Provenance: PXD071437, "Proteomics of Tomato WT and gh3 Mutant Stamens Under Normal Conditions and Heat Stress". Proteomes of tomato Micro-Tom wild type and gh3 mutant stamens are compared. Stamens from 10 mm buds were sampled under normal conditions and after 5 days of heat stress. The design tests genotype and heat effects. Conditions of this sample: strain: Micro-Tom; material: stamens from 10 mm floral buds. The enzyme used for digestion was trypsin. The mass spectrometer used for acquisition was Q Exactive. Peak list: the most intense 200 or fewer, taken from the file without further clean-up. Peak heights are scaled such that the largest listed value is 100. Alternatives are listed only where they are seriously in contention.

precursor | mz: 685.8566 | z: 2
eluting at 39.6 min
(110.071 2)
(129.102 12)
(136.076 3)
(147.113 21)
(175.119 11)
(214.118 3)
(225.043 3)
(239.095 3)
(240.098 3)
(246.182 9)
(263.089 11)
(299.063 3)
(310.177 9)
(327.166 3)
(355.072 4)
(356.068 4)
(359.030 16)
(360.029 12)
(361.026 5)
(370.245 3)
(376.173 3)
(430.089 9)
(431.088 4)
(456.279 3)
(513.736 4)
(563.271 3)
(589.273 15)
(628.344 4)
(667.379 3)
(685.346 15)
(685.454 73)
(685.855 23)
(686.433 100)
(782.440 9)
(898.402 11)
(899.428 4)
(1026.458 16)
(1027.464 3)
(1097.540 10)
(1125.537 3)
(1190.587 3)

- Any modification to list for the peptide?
  None.

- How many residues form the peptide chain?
  Length: 12 residues.

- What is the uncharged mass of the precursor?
  By the relation M = (m/z − 1.00728) × 2, M is 1369.699 Da.

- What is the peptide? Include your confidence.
  DRGPYPPDQVVK
Certainty: 0.99

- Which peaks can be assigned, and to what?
  y1-H2O = 129.10, imm Y = 136.08, y1 = 147.11, y2 = 246.18, y4-NH3 = 456.28, b9 2+ = 513.74, b10 2+ = 563.27, b5 = 589.27, y11 2+ = 628.34, y6-H2O = 667.38, parent 2+ = 685.86, y7 = 782.44, b8 = 898.40, b9 = 1026.46, b9 isotope = 1027.46, a10 = 1097.54, b10 = 1125.54

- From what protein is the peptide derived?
  DUF3700 domain-containing protein (A0A3Q7I7U0), residues 115 to 126.